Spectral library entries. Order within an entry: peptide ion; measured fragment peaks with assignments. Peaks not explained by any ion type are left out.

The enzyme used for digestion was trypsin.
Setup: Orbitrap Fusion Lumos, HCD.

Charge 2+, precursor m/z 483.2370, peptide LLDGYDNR
136.075	54	Y immonium
175.118	67	y1
199.180	616	a2
227.175	133	b2
289.161	234	y2
404.188	36	y3
567.250	28	y4
624.272	375	y5
721.288	26	y6-18
722.277	50	y6-17
739.299	999	y6
852.382	195	y7
Chance of being right: 0.99

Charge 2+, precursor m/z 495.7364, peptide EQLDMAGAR
101.071	106	Q immonium
102.055	138	a1
129.066	274	int AG
175.119	232	y1
201.123	186	int LD-28
229.118	125	int LD
240.097	532	b2-18
241.081	115	b2-17
246.155	83	y2
258.108	220	b2
303.177	244	y3
353.181	100	b3-18
374.215	397	y4
468.209	162	b4-18
505.254	636	y5
620.282	999	y6
733.366	818	y7
844.398	101	y8-17
Chance of being right: 0.99